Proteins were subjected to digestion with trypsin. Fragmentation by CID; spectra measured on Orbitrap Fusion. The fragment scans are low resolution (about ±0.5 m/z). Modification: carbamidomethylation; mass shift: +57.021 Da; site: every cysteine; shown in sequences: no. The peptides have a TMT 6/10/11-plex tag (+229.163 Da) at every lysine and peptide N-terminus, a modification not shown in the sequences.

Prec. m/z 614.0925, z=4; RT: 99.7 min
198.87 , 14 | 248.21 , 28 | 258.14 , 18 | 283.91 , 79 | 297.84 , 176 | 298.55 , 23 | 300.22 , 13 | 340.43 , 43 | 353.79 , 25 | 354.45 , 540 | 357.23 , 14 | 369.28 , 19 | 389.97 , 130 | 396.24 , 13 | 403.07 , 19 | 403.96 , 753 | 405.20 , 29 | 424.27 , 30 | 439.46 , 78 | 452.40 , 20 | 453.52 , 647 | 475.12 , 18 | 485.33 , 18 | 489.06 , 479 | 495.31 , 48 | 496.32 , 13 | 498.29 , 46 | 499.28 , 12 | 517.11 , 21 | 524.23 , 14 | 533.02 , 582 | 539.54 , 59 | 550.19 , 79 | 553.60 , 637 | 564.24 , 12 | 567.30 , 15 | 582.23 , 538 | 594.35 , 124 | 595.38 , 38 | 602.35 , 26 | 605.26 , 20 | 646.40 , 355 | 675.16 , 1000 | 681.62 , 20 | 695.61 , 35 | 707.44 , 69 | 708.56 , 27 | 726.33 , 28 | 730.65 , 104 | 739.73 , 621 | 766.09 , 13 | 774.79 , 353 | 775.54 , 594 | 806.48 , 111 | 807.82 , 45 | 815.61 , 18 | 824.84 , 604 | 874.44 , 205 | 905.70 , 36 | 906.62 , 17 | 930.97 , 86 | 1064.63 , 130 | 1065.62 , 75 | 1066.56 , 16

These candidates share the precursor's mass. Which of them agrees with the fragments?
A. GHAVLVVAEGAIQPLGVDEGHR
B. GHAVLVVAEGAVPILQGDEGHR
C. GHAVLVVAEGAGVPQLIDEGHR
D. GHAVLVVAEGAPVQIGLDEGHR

C, peptide GHAVLVVAEGAGVPQLIDEGHR.

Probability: 99%
Explained peaks:
ion	m/z
y13²⁺	675.16
b6²⁺	403.96
b7²⁺	453.52
b9²⁺	553.60
y14²⁺	739.73
y16²⁺	824.84
y9²⁺	533.02
b5²⁺	354.45
b10²⁺ or y10²⁺	582.23
b8²⁺	489.06
y15²⁺	774.79
y17²⁺	874.44
b4²⁺	297.84
y9	1064.63
b4	594.35
b6	806.48
y14-H2O²⁺	730.65
y18²⁺	930.97
y16³⁺	550.19
y9 13C	1065.62
b5	707.44
b3	495.31
y4	498.29
b4 13C	595.38
b7	905.70
b13²⁺	695.61
b2	424.27
y6	726.33
b3²⁺	248.21
b5 13C	708.56
y15³⁺	517.11
b7 13C	906.62
b3 13C	496.32
y4 13C	499.28